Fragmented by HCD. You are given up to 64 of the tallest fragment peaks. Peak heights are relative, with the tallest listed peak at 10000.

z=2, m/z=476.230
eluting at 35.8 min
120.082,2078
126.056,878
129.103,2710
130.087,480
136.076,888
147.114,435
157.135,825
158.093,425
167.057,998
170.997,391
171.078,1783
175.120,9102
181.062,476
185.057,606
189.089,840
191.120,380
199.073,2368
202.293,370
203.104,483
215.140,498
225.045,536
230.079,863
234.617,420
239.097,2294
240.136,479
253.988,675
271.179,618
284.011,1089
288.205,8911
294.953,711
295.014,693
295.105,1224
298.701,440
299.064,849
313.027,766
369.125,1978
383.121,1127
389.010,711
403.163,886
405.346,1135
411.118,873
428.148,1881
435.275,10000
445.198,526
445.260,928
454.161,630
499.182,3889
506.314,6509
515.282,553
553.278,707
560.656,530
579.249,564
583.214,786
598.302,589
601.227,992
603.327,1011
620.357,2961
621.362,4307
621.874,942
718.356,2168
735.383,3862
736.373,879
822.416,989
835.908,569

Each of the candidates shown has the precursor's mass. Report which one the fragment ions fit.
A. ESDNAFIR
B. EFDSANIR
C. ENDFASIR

Choice A (ESDNAFIR). Number of matched b and y ions: 7 for A, 3 for B and 3 for C.

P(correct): 90%
Annotation:
120.082: Imm-F
158.093: y(1)-NH3
175.120: y(1)
189.089: a(2)
199.073: b(2)-H2O
230.079: DN internal
271.179: y(2)-NH3
288.205: y(2)
428.148: b(4)-H2O
435.275: y(3)
499.182: b(5)-H2O
506.314: y(4)
603.327: y(5)-NH3
620.357: y(5)
718.356: y(6)-NH3
735.383: y(6)
822.416: y(7)